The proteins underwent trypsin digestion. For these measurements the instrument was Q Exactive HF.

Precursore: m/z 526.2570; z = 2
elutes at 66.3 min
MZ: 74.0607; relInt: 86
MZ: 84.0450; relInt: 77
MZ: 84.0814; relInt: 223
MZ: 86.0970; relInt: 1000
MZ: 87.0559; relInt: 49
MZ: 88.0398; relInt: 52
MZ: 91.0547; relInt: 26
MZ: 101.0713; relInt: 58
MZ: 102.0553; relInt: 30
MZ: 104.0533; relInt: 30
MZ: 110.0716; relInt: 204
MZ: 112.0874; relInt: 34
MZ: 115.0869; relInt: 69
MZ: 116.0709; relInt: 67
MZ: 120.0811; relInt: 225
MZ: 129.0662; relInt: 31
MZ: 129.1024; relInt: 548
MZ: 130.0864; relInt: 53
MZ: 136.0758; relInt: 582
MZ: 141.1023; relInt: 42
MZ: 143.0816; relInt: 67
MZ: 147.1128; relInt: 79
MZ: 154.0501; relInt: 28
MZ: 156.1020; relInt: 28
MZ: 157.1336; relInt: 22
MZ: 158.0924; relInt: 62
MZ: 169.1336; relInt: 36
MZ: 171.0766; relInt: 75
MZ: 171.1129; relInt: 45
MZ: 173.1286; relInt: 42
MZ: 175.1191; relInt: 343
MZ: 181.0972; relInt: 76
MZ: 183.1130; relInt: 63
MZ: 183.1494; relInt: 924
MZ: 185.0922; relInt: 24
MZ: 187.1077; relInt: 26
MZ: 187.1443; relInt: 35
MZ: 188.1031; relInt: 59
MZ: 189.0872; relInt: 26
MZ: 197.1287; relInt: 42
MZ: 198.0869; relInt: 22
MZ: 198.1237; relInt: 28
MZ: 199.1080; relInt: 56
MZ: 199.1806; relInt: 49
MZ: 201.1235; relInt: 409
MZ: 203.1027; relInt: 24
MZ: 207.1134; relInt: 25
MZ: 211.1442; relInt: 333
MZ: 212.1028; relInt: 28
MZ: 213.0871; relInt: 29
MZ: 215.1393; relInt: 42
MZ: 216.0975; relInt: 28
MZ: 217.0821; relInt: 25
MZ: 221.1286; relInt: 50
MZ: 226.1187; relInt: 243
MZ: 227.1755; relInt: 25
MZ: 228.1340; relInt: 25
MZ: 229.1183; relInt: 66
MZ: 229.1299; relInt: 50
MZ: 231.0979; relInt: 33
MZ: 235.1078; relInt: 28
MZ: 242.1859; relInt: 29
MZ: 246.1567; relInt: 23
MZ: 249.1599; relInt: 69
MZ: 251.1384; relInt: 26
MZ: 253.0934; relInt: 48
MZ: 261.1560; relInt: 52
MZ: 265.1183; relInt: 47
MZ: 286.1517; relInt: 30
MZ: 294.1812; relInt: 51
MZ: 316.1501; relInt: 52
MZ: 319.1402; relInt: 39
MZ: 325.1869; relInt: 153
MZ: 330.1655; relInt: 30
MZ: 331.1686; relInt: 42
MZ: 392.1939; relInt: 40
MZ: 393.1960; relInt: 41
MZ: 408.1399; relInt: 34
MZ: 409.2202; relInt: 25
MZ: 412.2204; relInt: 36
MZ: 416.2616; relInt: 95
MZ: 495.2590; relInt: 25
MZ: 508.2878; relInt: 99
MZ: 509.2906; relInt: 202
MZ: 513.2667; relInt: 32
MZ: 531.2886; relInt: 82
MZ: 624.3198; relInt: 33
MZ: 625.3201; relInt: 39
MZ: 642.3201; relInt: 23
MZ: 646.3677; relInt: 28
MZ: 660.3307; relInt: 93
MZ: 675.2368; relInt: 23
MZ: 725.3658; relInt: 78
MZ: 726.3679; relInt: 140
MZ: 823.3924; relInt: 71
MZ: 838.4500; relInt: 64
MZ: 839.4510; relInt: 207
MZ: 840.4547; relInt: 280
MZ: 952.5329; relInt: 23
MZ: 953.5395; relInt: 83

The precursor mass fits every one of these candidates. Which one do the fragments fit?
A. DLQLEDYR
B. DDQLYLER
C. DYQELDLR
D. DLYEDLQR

Choice D (DLYEDLQR). Matches (b and y ions) = 3 for A, 1 for B, 1 for C and 6 for D.

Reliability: near certain, 98%
Marked peaks: 86.0970 Imm-L/I; 136.0758 Imm-Y; 201.1235 a2; 175.1191 y1; 416.2616 y3; 660.3307 y5; 531.2886 y4; 84.0450 Imm-E-18; 823.3924 y6; 229.1183 b2; 158.0924 y1-17; 101.0713 Imm-Q; 88.0398 a1; 408.1399 int. YED; 112.0874 Imm-R-17; 286.1517 y2-17; 102.0553 Imm-E; 642.3201 y5-18